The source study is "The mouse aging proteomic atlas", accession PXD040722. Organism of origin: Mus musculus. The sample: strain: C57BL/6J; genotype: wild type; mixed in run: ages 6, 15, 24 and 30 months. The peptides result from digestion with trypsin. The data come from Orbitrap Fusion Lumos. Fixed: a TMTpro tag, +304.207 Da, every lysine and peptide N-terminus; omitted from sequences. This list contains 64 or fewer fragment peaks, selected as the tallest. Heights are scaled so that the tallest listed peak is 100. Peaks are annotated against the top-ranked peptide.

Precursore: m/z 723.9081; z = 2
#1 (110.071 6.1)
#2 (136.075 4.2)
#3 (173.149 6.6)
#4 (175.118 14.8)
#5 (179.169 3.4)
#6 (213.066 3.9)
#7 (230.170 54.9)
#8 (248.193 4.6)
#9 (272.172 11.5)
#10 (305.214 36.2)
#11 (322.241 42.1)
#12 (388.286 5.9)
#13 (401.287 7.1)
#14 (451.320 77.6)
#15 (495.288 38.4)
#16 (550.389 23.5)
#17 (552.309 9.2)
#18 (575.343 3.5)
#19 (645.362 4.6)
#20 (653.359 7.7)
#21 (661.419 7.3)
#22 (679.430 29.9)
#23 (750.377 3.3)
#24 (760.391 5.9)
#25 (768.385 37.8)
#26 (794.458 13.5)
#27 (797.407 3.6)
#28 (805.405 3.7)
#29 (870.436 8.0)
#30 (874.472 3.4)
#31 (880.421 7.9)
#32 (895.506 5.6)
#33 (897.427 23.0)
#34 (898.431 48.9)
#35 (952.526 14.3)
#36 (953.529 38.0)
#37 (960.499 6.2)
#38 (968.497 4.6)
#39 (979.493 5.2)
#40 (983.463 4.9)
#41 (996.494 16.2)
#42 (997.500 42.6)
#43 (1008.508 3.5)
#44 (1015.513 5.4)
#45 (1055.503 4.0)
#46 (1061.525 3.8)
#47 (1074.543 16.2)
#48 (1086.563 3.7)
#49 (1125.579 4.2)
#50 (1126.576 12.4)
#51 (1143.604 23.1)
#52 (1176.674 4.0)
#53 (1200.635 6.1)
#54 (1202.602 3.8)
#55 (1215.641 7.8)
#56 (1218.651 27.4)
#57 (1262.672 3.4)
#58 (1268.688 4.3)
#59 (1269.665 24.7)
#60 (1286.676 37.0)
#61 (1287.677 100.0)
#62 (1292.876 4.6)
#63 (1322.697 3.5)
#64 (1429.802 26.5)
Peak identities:
305.214  intact tag
451.320  y1
495.288  b1
550.389  y2
552.309  b2
653.359  b3
661.419  y3-H2O
679.430  y3
750.377  b4-H2O
768.385  b4
794.458  y4
895.506  y5
897.427  b5
952.526  y6
968.497  a6
996.494  b6
Assignment: W[Trp->Kynurenin]GTDEVK
ID confidence: 0.90
Mods: oxidation to kynurenine on W1 | Formula: C52[13C]14H105N11[15N]4O20 | Precursor mass error: +0.4 ppm | Share of listed intensity explained: 34% | Bond coverage: 6 of 6